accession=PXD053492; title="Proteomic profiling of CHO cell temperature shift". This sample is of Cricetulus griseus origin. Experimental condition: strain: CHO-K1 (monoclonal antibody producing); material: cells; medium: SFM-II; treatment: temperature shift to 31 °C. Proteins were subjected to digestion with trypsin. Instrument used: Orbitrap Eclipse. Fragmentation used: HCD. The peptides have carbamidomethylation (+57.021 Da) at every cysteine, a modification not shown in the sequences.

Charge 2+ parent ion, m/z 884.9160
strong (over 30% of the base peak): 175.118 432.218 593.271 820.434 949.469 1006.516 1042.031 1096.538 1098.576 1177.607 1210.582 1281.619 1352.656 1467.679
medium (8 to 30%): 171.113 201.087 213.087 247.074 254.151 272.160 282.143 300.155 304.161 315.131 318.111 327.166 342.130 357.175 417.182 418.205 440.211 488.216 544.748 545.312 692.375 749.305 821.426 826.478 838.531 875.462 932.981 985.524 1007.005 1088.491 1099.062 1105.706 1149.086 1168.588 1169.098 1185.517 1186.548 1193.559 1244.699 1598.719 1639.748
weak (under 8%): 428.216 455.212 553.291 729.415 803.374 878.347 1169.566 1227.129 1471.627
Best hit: GIMDAANFEQFLQER [secure]
PTMs: none | Formula: C77H117N21O25S | Monoisotopic mass: 1767.8250 Da | Cleavages seen: 12 of 14 | Protein: Large ribosomal subunit protein eL22 (Rpl22, A0A3L7IA10) | Location: 32-46 | Observed mass: 1767.817 Da
Matched peaks:
175.118  y1+
304.161  y2+
432.218  y3+
692.375  y5+
820.434  y6+
949.469  y7+
1096.538  y8+
1210.582  y9+
1281.619  y10+
1352.656  y11+
1467.679  y12+
1598.719  y13+
171.113  b2+
417.182  b4+
488.216  b5+
1193.559  y9-NH3+
318.111  int(MDA)